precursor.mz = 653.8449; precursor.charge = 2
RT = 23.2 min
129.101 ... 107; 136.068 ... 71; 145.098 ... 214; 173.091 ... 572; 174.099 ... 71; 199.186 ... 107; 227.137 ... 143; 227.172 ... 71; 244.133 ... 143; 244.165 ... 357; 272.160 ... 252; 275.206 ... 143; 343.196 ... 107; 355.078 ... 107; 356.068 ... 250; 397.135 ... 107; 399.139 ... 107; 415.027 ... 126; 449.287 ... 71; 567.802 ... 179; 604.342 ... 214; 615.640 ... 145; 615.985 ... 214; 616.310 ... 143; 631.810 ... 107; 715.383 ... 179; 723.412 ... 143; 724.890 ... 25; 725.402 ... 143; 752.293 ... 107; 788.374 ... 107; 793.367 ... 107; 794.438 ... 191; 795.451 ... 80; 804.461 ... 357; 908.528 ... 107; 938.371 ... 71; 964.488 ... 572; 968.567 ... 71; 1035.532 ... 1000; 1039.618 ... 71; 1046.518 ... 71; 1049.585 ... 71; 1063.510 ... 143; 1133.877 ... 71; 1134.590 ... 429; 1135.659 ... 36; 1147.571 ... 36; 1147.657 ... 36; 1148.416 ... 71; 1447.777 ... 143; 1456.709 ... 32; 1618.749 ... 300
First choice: TAVAC[+57.0215]SLFGGVPK (prob. 99%)
Modified residues: carbamidomethylation on C5 | Theoretical neutral mass: 1305.6751 Da | Precursor error: +0.1 ppm | Intensity explained: 52% | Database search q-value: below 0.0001 | Measured neutral mass: 1305.675 Da | Order not shown by the fragments: T1-A2, S6-L7, F8-V11, P12-K13
What each peak is:
- y2, 244.17
- y6, 604.34
- y8, 804.46
- y9, 964.49
- y10, 1035.53
- y11, 1134.59
- y11^2+, 567.80
- b2, 173.09
- b3, 272.16
- b4, 343.20
- b11, 1063.51
- y1-H2O, 129.10
- y2-NH3, 227.14
- a2, 145.10

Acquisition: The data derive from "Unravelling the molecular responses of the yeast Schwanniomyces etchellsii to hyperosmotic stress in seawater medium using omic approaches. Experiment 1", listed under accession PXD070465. Protein cleavage by trypsin. Analysis was carried out on TripleTOF 6600+.